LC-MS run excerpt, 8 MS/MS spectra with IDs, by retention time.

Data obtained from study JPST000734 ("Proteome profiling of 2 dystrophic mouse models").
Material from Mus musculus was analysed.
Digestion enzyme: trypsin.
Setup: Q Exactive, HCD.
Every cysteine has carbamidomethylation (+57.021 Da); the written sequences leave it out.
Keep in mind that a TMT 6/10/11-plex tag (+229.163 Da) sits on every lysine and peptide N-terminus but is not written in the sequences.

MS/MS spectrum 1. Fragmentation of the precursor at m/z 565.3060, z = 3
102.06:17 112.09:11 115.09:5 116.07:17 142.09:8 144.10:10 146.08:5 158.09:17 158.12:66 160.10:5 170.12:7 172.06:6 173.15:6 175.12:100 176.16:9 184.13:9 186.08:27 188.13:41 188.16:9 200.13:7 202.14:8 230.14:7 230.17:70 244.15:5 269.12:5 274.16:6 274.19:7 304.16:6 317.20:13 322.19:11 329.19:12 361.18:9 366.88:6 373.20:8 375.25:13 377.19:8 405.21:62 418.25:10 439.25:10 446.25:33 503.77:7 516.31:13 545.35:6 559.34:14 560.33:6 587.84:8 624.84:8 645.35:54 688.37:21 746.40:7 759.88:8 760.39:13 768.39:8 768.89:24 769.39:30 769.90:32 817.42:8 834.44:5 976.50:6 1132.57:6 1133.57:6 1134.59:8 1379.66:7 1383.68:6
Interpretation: SELEEKDTER - almost certain
Calculated mass: 1692.8936 Da
Matched intensity: 48%
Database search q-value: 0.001
Fragment annotation: y1 (175.12) | cleaved tag (230.17) | y3 (405.21) | b7 2+ (645.35) | b2 (446.25) | b4 (688.37) | immonium E (102.06) | y1-NH3 (158.09) | b3 (559.34) | b1 (317.20) | b9 2+ (760.39) | immonium R-NH3 (112.09) | a2 (418.25) | y5 2+ (439.25) | b6 2+ (587.84) | b5 (817.42) | y8 2+ (624.84) | y6 2+ (503.77) | y2 (304.16)

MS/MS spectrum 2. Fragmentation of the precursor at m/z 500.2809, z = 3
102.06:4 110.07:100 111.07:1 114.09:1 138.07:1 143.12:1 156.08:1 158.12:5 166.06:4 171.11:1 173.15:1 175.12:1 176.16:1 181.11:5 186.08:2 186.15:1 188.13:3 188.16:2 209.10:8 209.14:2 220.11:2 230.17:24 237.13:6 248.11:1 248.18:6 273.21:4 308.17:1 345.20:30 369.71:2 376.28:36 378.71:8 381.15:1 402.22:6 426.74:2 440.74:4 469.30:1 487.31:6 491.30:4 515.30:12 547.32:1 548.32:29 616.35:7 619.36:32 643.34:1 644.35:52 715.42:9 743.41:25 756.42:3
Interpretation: DGIEVHAGDK - almost certain
Calculated mass: 1497.8193 Da
Matched intensity: 91%
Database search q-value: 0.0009
Fragment annotation: immonium H (110.07) | b4 (644.35) | y1 (376.28) | y4 (619.36) | b1 (345.20) | y3 (548.32) | b5 (743.41) | cleaved tag (230.17) | b3 (515.30) | a5 (715.42) | int(HA) (209.10) | y5 2+ (378.71) | a4 (616.35) | b2 (402.22) | a3 (487.31) | int(VH) (237.13) | int(HA-CO) (181.11) | y2 (491.30) | b6 2+ (440.74) | immonium E (102.06) | y5 (756.42) | int(VH-CO) (209.14) | y5-H2O 2+ (369.71) | int(GI) (171.11) | int(GI-CO) (143.12) | int(VHA) (308.17) | int(HAGD) (381.15)

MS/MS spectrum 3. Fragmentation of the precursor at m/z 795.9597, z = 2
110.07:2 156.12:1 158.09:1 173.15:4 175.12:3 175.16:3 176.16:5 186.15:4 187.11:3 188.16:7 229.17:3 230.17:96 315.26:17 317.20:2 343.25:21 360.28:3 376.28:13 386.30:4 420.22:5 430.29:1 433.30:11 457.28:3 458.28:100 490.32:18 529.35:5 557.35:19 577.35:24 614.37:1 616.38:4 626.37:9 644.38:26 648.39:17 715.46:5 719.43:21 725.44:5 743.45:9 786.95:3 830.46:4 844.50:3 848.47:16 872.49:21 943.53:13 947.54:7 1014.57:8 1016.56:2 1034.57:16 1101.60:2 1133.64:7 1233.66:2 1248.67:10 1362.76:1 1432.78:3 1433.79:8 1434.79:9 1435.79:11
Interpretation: IDVSVEAASGGK - almost certain
Calculated mass: 1589.9030 Da
Matched intensity: 86%
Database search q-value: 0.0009
Fragment annotation: b2 (458.28) | cleaved tag (230.17) | b4 (644.38) | y4 (577.35) | b1 (343.25) | y6 (719.43) | b6 (872.49) | b3 (557.35) | y3 (490.32) | y5 (648.39) | a1 (315.26) | y7 (848.47) | y9 (1034.57) | y1 (376.28) | b7 (943.53) | y2 (433.30) | y11 (1248.67) | b5 (743.45) | b4-H2O (626.37) | b8 (1014.57) | y10 (1133.64) | y8 (947.54) | a5 (715.46) | b5-H2O (725.44) | a3 (529.35) | y7-H2O (830.46) | a4 (616.38) | a6 (844.50) | p-H2O 2+ (786.95) | int(VS) (187.11) | b9 (1101.60) | y9-H2O (1016.56) | a2 (430.29)

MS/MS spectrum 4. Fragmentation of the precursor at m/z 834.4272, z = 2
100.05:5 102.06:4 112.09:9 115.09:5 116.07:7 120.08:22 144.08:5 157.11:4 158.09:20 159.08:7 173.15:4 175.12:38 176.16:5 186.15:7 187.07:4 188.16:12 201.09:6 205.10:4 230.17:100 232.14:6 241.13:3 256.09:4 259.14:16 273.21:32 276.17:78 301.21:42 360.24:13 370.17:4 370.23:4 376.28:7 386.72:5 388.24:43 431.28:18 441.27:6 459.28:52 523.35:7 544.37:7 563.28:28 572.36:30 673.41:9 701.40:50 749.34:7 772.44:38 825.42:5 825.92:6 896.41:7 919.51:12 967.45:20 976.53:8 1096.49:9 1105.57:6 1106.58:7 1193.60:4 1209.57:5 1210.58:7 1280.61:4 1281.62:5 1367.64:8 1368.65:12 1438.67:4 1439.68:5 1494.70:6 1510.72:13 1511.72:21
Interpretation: ASALEAFGESAETR - almost certain
Calculated mass: 1666.8365 Da
Matched intensity: 85%
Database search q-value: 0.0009
Fragment annotation: cleaved tag (230.17) | y2 (276.17) | b3 (459.28) | b5 (701.40) | b2 (388.24) | b1 (301.21) | b6 (772.44) | y1 (175.12) | a1 (273.21) | b4 (572.36) | y5 (563.28) | immonium F (120.08) | y9 (967.45) | y1-NH3 (158.09) | a3 (431.28) | y2-NH3 (259.14) | a2 (360.24) | b7 (919.51) | y13 13C (1368.65) | y10 (1096.49) | a5 (673.41) | immonium R-NH3 (112.09) | b8 (976.53) | y13 (1367.64) | a4 (544.37) | y11 13C (1210.58) | y7 (749.34) | int(SA) (159.08) | b9 13C (1106.58) | y8 (896.41) | int(EA) (201.09) | p-NH3 2+ (825.92) | b9 (1105.57) | b3-H2O (441.27) | y11 (1209.57) | y12 13C (1281.62) | p-H2O 2+ (825.42) | y12 (1280.61) | b2-H2O (370.23) | y1-H2O (157.11) | immonium E (102.06) | int(FG) (205.10) | int(GE) (187.07)

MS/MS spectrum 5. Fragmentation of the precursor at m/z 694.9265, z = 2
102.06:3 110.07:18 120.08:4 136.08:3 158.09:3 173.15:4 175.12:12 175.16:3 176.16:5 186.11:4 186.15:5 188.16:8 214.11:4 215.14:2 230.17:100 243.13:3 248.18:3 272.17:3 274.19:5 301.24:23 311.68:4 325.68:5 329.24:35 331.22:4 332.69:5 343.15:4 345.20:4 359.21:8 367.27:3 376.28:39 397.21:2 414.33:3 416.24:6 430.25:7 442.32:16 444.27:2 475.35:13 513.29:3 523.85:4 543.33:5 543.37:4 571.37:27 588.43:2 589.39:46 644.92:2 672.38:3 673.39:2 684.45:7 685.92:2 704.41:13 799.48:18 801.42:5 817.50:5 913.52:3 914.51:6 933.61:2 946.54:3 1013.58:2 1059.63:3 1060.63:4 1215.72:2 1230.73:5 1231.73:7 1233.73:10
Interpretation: EAIEELVK - almost certain
Calculated mass: 1387.8328 Da
Matched intensity: 35%
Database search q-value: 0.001
Fragment annotation: cleaved tag (230.17) | y1 (376.28) | y2 (475.35) | b1 (359.21) | b2 (430.25) | b6 (914.51) | b3 (543.33) | b5 (801.42) | a1 (331.22) | immonium E (102.06) | b4 (672.38) | b7 (1013.58) | y3 (588.43) | p-H2O 2+ (685.92)

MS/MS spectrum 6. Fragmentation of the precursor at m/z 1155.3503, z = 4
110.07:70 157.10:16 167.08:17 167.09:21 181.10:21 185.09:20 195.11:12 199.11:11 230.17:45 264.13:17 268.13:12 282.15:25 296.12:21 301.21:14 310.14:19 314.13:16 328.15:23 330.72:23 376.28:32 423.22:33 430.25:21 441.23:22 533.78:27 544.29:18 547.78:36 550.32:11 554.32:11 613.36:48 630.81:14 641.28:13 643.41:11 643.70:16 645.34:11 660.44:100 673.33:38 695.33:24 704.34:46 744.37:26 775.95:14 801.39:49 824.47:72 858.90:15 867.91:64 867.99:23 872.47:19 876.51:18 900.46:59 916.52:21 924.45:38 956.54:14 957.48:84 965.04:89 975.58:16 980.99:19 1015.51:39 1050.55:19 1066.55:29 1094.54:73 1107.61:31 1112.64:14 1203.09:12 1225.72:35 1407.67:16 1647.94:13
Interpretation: AENEAGVGHPSEPTEILSIEDPTSPPSPPLDLHVTDAGRK - almost certain
Calculated mass: 4617.3604 Da
Matched intensity: 94%
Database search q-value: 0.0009
Fragment annotation: y4 (660.44) | y16 2+ (965.04) | b8 (957.48) | b9 (1094.54) | y13 2+ (824.47) | immonium H (110.07) | b15 2+ (867.91) | b7 (900.46) | b6 (801.39) | y9 2+ (613.36) | b12 2+ (704.34) | cleaved tag (230.17) | b18-H2O 2+ (1015.51) | b16 2+ (924.45) | b4 (673.33) | b9 2+ (547.78) | y9 (1225.72) | int(PPLD) (423.22) | y1 (376.28) | y19 2+ (1107.61) | a9 (1066.55) | b5 (744.37) | int(SPP) (282.15) | b12-H2O 2+ (695.33) | int(EPT) (328.15) | y14 2+ (867.99) | y4 2+ (330.72) | int(PTEI) (441.23) | int(PT-H2O) (181.10) | y15 2+ (916.52) | b2 (430.25) | int(PSE-H2O) (296.12) | int(PS) (185.09) | a7 (872.47) | int(EPT-H2O) (310.14) | b17 2+ (980.99) | b3 (544.29) | y6 (876.51) | int(SPP-H2O) (264.13) | int(PS-H2O) (167.08) | b12 (1407.67) | y7 (975.58) | int(GV) (157.10) | int(PSE) (314.13) | y16 3+ (643.70) | b15-H2O 2+ (858.90) | b1 (301.21) | y12 2+ (775.95) | y8 (1112.64) | b11-H2O 2+ (630.81) | y13 (1647.94) | int(PSEPTE) (641.28) | int(PP) (195.11) | b21 2+ (1203.09) | a4 (645.34) | int(PT) (199.11) | int(PTEIL) (554.32) | y4-NH3 (643.41)

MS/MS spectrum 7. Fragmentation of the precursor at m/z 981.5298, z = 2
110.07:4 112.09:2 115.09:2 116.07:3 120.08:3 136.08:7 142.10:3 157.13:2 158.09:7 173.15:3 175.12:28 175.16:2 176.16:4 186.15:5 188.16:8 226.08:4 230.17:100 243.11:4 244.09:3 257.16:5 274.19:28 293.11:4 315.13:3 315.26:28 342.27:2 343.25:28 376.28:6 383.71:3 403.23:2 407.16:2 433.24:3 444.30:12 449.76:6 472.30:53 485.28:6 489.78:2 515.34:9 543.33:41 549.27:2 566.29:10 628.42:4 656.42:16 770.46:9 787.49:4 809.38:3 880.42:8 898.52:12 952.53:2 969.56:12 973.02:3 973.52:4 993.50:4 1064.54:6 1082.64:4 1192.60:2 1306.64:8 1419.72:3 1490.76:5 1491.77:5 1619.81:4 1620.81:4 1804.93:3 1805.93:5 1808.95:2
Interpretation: IEAINQAIANEYEVR - almost certain
Calculated mass: 1961.0421 Da
Matched intensity: 86%
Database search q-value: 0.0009
Fragment annotation: cleaved tag (230.17) | b2 (472.30) | b3 (543.33) | b1 (343.25) | y1 (175.12) | a1 (315.26) | y2 (274.19) | b4 (656.42) | b7 (969.56) | a2 (444.30) | b6 (898.52) | y4 (566.29) | b5 (770.46) | a3 (515.34) | y11 (1306.64) | y7 (880.42) | immonium Y (136.08) | y1-NH3 (158.09) | y9 (1064.54) | y2-NH3 (257.16) | y13 13C (1491.77) | y13 (1490.76) | p-NH3 2+ 13C (973.52) | y14 13C (1620.81) | a4 (628.42) | int(NQ) (243.11) | y8 (993.50) | int(EY) (293.11) | b8 (1082.64) | y14 (1619.81) | int(NE-H2O) (226.08) | y12 (1419.72) | y6 (809.38) | p-NH3 2+ (973.02) | int(ANE) (315.13) | int(NE) (244.09) | y10 (1192.60) | immonium R-NH3 (112.09) | b7-NH3 (952.53) | y4-NH3 (549.27) | y3 (403.23) | int(NEY) (407.16)

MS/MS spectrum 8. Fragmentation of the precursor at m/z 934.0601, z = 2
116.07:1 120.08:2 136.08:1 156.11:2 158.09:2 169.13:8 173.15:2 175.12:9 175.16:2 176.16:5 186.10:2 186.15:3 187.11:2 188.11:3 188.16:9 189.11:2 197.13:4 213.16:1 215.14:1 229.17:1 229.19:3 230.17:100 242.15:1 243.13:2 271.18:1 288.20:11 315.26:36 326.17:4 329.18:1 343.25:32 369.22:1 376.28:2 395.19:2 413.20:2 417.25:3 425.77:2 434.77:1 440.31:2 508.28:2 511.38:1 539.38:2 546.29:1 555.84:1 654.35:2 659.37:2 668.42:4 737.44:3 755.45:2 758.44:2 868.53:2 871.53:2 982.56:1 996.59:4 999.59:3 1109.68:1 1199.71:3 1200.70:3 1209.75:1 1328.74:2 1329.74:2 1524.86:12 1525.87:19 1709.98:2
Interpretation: LPVESIQIVLEELR - almost certain
Calculated mass: 1866.1029 Da
Matched intensity: 85%
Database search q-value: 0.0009
Fragment annotation: cleaved tag (230.17) | a1 (315.26) | b1 (343.25) | y13 13C (1525.87) | y13 (1524.86) | y2 (288.20) | y1 (175.12) | int(PV-CO) (169.13) | int(PVE) (326.17) | int(PV) (197.13) | b4 (668.42) | b7 (996.59) | y3 (417.25) | y10 13C (1200.70) | y10 (1199.71) | b5-H2O (737.44) | y8 (999.59) | b5 (755.45) | int(PVES) (413.20) | y1-NH3 (158.09) | b3 (539.38) | int(LE) (243.13) | b6 (868.53) | y11 13C (1329.74) | int(PVESIQ) (654.35) | y5 (659.37) | b2 (440.31) | y6 (758.44) | y7 (871.53) | y11 (1328.74) | y2-NH3 (271.18) | int(LE-CO) (215.14) | b8 (1109.68) | y8-NH3 (982.56) | int(SIQ) (329.18) | int(IQ) (242.15) | a3 (511.38) | y4 (546.29) | int(IV) (213.16)